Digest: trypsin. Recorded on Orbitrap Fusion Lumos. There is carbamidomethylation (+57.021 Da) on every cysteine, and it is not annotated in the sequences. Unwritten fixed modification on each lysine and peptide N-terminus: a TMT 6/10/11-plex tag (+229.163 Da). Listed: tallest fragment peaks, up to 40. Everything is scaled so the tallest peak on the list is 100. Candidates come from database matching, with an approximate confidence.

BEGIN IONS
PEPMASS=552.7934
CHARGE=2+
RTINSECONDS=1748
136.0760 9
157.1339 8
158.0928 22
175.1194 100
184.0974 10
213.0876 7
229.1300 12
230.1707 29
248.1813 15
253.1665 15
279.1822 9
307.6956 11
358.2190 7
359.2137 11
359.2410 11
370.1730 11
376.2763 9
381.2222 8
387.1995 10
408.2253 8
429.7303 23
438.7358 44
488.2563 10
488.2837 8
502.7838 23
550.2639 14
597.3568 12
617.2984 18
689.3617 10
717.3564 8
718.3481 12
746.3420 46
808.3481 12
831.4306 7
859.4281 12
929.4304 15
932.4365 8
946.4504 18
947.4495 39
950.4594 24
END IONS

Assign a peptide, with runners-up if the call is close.
  EEEELAR: fairly high, 95%

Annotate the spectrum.
y_1+ = 175.1194, b_4+ = 746.3420, intact tag = 230.1707, y_1-NH3+ = 158.0928, b_3+ = 617.2984, a_4+ = 718.3481, y_2-NH3+ = 229.1300, b_5+ = 859.4281, y_3+ = 359.2410, b_1+ = 359.2137, b_2+ = 488.2563, y_4+ = 488.2837, a_5+ = 831.4306

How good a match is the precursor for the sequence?
Calc. m/z 552.7904, error +5.5 ppm.

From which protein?
STAM-binding protein (Stambp, Q9CQ26), residues 128 to 134 (other genes whose proteins hold it: 2).